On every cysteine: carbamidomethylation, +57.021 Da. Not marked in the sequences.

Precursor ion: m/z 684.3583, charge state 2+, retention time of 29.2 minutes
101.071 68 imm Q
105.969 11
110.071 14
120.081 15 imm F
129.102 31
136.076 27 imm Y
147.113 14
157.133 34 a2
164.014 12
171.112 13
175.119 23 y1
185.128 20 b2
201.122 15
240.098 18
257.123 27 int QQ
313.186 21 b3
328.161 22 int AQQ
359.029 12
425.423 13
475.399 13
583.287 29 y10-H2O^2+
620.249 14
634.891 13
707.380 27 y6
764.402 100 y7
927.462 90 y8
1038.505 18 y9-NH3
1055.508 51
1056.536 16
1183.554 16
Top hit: IAQQYGGTFNLR - high
Calculated monoisotopic mass: 1366.6993 Da
Matched intensity: 65%
Backbone bonds with an ion: 6 of 11
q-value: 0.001
Protein match: Glutamine--tRNA ligase (glnS, E6MEZ1)
Organism: Pseudoramibacter alactolyticus
Precursor neutral mass: 1366.702 Da

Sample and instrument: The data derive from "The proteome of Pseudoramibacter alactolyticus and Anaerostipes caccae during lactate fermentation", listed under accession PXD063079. Species listed for the study: Anaerostipes caccae and Pseudoramibacter alactolyticus. Conditions of this sample: material: cells; time: mid-exponential phase. Digestion: trypsin. Spectra were recorded on Q Exactive using HCD fragmentation.